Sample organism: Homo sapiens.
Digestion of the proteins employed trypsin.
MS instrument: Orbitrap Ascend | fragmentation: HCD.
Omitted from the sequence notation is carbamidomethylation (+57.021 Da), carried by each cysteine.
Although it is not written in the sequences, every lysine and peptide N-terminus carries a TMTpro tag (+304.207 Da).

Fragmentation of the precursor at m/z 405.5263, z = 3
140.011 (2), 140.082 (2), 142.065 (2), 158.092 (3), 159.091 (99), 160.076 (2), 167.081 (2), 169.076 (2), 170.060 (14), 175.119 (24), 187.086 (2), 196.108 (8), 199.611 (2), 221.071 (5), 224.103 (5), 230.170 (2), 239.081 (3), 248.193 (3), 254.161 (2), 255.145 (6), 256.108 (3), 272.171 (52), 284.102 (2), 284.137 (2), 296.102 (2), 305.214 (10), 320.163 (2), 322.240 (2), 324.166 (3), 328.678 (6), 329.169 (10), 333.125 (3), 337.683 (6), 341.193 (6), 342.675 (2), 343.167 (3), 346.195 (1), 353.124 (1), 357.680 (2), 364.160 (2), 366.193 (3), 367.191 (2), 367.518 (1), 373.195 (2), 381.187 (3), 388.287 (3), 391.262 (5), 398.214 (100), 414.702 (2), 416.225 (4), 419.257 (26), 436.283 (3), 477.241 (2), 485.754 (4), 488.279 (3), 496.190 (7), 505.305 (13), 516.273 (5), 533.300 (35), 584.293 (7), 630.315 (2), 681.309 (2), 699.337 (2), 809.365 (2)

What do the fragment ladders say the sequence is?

The precursor's neutral mass is 1213.557 Da, given m/z 405.5263 and charge 3+.

y series read C-terminus first; origin at water plus a proton (19.018):
y1 175.119: +156.101 = R
y2 272.171: +97.052 = P
y ion 496.190: +224.019 = a stretch that the mass alone does not identify
End of the y ladder to MH+: 718.37 = a stretch that the mass alone does not identify

b series | from N-terminus | start H+ (1.007):
b1 419.257: +418.250 = N with the terminal +304.21
b2 533.300: +114.043 = N

Given the precursor mass, the b ion at 533.300 and the y ion at 496.190 break bonds that are 186.08 apart: W

Sequence with mass gaps: NNW[224.019 Da]PR.

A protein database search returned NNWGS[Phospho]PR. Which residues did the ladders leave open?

The gap of 224.019 is GS[Phospho], calculated 224.020.
The whole peptide comes to 1213.557 Da, against 1213.557 measured.

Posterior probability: 99%
Matched peaks:
ion	m/z
y1-NH3	158.092
imm(W)	159.091
y1	175.119
y4-H3PO4++	199.611
y2-H2O	254.161
y2-NH3	255.145
y2	272.171
intact tag	305.214
y5-NH3++	333.125
y3-H3PO4	341.193
a1	391.262
y4-H3PO4	398.214
b1	419.257
y4	496.190
a2	505.305
b2-NH3	516.273
b2	533.300
y5-H3PO4	584.293